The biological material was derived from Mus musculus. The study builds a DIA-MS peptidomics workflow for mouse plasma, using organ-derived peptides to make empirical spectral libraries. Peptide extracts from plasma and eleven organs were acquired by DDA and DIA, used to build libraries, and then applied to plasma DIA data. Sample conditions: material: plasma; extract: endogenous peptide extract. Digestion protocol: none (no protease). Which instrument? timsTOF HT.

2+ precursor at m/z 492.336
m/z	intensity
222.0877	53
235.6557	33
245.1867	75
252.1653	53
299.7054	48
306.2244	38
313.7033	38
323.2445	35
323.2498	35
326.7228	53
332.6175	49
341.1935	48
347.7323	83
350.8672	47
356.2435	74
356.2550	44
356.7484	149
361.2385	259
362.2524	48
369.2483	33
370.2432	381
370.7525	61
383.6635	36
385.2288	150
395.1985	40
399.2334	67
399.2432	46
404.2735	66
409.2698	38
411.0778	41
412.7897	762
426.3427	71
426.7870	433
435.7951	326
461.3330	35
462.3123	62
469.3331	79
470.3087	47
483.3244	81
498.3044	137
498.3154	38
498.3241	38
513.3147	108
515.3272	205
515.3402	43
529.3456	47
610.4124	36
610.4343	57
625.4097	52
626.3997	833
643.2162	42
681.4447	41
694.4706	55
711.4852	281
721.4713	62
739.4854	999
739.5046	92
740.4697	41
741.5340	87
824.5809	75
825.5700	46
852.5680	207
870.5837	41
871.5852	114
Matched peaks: b6 (739.4854); b5 (626.3997); b7^2 (426.7870); b6^2 (370.2432); y7^2 (435.7951); a6 (711.4852); b6-18^2 (361.2385); b7 (852.5680); b4 (498.3044); int. ERVK (513.3147); y6 (741.5340); prec-18^2 (483.3244); y4-17 (469.3331); y2 (245.1867); b3 (399.2334); b6-18 (721.4713); a4 (470.3087); y7 (870.5837); b5^2 (313.7033)
Top hit: IERVKLLL
Certainty: confident
Not ruled out: none found
Bond coverage: 7 of 7 | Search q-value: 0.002 | Order not fixed by the main ion series: none